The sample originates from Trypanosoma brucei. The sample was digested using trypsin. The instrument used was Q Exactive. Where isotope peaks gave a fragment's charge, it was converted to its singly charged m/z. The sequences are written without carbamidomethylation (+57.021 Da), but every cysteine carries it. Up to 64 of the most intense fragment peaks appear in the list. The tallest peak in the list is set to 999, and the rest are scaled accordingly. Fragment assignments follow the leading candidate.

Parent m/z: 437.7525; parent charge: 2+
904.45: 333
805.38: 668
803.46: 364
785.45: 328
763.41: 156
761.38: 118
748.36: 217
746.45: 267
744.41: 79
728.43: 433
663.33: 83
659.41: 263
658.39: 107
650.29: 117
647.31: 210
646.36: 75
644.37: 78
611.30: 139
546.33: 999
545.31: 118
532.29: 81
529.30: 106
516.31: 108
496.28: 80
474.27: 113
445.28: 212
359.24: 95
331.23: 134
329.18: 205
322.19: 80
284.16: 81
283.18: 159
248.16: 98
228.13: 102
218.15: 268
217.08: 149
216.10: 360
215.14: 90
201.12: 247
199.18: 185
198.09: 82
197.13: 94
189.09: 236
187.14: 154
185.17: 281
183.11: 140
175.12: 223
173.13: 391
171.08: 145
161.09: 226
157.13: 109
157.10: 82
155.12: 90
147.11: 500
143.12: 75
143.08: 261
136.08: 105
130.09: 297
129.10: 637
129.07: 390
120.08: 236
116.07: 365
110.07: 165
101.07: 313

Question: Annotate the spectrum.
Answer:
ion	m/z
a2	101.07
b2	129.07
y1-H2O	129.10
y1-NH3	130.09
y1	147.11
int. LT-CO	187.14
int. LT-H2O	197.13
b3-H2O	198.09
y2-NH3	201.12
int. LT	215.14
b3	216.10
y2	218.15
int. NL	228.13
b4	329.18
y3	331.23
y4	445.28
y5-NH3	529.30
y5	546.33
y6	659.41
y7-H2O	728.43
y7	746.45
y8-H2O	785.45
y8	803.46

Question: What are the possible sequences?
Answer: AGSLTNLAK (0.99)

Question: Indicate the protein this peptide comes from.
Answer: Nucleolar protein 56 (Tb08.10J17.600, Q580Z5), residues 322 to 330.